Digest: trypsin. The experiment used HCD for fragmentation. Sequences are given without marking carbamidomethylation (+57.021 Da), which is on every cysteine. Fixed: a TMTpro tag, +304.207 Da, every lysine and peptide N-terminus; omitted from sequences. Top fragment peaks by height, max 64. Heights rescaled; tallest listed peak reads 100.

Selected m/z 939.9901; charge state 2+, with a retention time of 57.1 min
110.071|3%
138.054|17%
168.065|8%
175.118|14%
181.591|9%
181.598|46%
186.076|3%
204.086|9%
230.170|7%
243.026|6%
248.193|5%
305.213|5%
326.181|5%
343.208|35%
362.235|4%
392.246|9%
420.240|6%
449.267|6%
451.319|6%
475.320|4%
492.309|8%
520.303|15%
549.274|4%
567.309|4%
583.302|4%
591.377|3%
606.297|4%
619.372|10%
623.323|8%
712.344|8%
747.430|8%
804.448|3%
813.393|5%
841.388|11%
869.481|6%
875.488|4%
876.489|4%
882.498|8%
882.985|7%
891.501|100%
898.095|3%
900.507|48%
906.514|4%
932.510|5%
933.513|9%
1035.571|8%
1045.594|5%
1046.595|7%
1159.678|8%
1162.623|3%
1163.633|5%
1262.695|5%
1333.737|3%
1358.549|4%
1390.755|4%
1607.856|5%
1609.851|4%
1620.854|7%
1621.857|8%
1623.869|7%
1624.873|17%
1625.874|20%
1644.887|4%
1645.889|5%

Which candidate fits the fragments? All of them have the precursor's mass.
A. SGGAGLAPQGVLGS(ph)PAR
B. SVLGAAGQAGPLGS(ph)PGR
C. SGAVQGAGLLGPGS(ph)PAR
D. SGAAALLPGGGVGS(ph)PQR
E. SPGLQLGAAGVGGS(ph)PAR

C
Matched b and y ions by option: 6 for A, 2 for B, 11 for C, 4 for D and 3 for E.

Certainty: 0.99
Fragment matches: y1 175.118 | y3 343.208 | b1 392.246 | b2 449.267 | b3 520.303 | b4 619.372 | b5 747.430 | b6 804.448 | b7 875.488 | b8 932.510 | b9 1045.594 | y3-17 326.181 | y7-98 623.323 | y10-98 906.514 | y13-98 1162.623 | a3 492.309 | a4 591.377 | intact tag 305.213 | b7 13C 876.489 | b9 13C 1046.595 | y13-98 13C 1163.633